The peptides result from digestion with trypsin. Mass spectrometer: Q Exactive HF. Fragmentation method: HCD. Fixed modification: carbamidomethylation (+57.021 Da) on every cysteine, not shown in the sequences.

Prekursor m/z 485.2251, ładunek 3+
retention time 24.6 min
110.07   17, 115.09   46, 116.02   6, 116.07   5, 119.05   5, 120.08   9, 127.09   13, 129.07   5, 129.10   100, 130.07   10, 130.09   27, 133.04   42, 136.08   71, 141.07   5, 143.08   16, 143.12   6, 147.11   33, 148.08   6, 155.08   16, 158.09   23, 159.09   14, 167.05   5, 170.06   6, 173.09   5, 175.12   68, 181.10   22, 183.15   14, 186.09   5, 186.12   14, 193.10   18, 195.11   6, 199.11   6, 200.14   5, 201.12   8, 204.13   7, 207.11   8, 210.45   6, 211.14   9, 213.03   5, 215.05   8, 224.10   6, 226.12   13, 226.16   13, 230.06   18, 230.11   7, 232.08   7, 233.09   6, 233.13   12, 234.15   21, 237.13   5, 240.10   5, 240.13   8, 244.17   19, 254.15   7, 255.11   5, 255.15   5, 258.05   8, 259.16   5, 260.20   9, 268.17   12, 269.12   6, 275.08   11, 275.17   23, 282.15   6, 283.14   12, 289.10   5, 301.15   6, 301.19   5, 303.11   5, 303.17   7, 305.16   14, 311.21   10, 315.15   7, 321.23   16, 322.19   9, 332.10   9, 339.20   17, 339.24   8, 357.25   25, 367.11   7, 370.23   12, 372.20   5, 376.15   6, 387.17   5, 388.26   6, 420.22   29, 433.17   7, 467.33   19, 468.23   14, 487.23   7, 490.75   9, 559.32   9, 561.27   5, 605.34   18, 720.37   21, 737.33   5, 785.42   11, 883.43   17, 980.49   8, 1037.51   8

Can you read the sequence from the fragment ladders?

Since the precursor at m/z 485.2251 has charge 3+, its neutral mass is 1452.653 Da.

y ladder, starting at 19.018 for water plus a proton, read from the C-terminus:
y1 147.11: +128.09 = K
y2 234.15: +87.04 = S
y3 420.22: +186.07 = W
y5 605.34: +185.12 = tentatively G + K, order unknown
y6 720.37: +115.03 = D
y7 883.43: +163.06 = Y
y8 980.49: +97.06 = P
y9 1037.51: +57.02 = G
The whole peptide (MH+) lies 416.15 above the last y ion, matching unidentified residues

The b series goes from the N-terminus, and its starting value is a proton (1.007):
b2 143.08: +142.07 = perhaps A + A
b3 303.11: +160.03 = C(+57.02)

The complement of y 1037.51 lies 114.05 from b 303.11: N

Partial sequence: [142.07]CNGPYD[185.12]WSK.

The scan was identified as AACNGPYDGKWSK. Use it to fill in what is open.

- AA: calculated 142.074, observed 142.07
- GK: calculated 185.116, observed 185.12
Total: 1452.646 Da calculated, 1452.653 Da from the precursor.

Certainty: 99%
Assigned peaks: 115.09 [a2] | 129.10 [y1-H2O] | 130.09 [y1-NH3] | 133.04 [imm C(cam)] | 136.08 [imm Y] | 143.08 [b2] | 147.11 [y1] | 159.09 [imm W] | 234.15 [y2] | 269.12 [internal NGP] | 301.15 [internal DGK] | 303.11 [b3] | 303.17 [y5^2+] | 332.10 [internal CNG] | 372.20 [internal GKW] | 376.15 [internal PYD] | 420.22 [y3] | 433.17 [internal GPYD] | 487.23 [internal DGKW] | 490.75 [y8^2+] | 561.27 [internal PYDGK] | 605.34 [y5] | 720.37 [y6] | 883.43 [y7] | 980.49 [y8] | 1037.51 [y9]